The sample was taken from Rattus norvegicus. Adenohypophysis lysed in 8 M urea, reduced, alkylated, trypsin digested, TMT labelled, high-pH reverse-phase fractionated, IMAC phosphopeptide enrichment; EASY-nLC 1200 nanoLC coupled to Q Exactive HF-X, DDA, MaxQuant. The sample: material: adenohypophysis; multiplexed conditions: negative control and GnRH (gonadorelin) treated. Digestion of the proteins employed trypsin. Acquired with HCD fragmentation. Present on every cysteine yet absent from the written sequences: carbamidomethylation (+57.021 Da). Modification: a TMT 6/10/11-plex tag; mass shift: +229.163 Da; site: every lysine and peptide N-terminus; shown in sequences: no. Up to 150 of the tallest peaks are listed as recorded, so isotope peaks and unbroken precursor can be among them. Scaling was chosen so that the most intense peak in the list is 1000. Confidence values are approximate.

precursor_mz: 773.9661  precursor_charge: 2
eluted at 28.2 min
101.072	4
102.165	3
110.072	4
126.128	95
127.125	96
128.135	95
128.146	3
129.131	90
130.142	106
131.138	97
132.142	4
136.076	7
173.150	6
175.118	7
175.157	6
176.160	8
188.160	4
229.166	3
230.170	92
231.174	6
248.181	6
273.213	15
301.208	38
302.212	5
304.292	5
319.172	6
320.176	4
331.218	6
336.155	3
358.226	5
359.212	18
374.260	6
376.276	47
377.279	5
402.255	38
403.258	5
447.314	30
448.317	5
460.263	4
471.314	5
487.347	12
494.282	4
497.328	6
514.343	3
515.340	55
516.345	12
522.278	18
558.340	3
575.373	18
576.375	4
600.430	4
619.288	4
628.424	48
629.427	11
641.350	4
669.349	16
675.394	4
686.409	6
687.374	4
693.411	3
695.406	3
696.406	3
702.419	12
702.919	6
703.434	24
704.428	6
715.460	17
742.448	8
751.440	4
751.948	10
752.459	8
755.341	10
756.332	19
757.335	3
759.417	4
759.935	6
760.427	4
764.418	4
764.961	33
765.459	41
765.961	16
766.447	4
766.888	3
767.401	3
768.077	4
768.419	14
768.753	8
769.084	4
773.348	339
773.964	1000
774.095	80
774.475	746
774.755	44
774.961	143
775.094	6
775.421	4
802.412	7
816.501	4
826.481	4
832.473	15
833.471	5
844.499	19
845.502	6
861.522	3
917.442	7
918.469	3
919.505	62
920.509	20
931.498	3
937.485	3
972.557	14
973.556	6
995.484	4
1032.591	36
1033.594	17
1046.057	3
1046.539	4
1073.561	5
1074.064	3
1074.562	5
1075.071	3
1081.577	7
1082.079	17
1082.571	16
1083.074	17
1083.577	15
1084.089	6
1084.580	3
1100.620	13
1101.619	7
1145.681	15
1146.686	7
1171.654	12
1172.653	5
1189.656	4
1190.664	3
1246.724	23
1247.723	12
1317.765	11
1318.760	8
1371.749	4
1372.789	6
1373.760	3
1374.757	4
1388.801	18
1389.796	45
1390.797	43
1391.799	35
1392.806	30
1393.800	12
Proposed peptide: ATIISEQQAK
Chance of being right: 99%
PTMs: only the fixed ones
Chemical formula: C62[13C]8H121N15[15N]2O21
Theoretical neutral mass: 1545.9132 Da
Matched intensity: 55%
Backbone bonds with an ion: 9 of 9
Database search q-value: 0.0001
Measured neutral mass: 1545.918 Da
Peak identities: 101.072 (imm(Q)), 126.128 (reporter ion), 127.125 (reporter ion), 128.135 (reporter ion), 129.131 (reporter ion), 130.142 (reporter ion), 131.138 (reporter ion), 132.142 (reporter ion iso1), 230.170 (tag ion), 231.174 (tag ion iso1), 273.213 (a1), 301.208 (b1), 302.212 (b1 iso1), 374.260 (a2), 376.276 (y1), 377.279 (y1 iso1), 402.255 (b2), 403.258 (b2 iso1), 447.314 (y2), 448.317 (y2 iso1), 487.347 (a3), 497.328 (b3-H2O), 515.340 (b3), 516.345 (b3 iso1), 558.340 (y3-NH3), 575.373 (y3), 576.375 (y3 iso1), 600.430 (a4), 628.424 (b4), 629.427 (b4 iso1), 686.409 (y4-NH3), 703.434 (y4), 715.460 (b5), 764.961 (p-H2O++), 765.459 (p-NH3++), 765.961 (p-NH3++ iso1), 773.964 (p++), 816.501 (a6), 826.481 (b6-H2O), 832.473 (y5), 833.471 (y5 iso1), 844.499 (b6), 845.502 (b6 iso1), 919.505 (y6), 920.509 (y6 iso1), 972.557 (b7), 973.556 (b7 iso1), 1032.591 (y7), 1033.594 (y7 iso1), 1100.620 (b8), 1101.619 (b8 iso1), 1145.681 (y8), 1146.686 (y8 iso1), 1171.654 (b9), 1172.653 (b9 iso1), 1246.724 (y9), 1247.723 (y9 iso1)